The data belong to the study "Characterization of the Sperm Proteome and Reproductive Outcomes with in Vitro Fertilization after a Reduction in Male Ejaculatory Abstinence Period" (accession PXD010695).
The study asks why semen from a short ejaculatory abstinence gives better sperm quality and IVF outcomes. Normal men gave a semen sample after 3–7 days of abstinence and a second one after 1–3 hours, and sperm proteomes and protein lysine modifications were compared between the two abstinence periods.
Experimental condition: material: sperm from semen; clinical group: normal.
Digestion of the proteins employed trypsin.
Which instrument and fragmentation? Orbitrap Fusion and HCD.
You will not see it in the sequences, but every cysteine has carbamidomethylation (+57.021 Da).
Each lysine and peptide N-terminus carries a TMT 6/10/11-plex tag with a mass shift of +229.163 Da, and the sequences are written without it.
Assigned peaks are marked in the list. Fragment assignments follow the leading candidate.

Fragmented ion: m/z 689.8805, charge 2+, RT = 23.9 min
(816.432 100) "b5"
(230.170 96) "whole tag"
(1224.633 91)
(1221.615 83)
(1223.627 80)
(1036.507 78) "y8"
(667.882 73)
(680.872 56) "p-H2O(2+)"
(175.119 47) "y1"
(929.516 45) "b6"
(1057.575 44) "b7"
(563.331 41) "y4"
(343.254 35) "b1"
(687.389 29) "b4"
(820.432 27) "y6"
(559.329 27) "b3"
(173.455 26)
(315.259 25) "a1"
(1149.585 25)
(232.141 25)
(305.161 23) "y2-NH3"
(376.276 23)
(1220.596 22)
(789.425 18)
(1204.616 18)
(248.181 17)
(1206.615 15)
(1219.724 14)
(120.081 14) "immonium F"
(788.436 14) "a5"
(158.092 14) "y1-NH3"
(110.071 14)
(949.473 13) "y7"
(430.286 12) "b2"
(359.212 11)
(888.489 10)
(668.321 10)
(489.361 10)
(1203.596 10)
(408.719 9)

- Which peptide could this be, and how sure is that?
  1. LSEQELQFR [99%]

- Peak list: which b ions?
  b1, b2, b3, b4, b5, b6 and b7.

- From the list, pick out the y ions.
  y1, y4, y6, y7 and y8.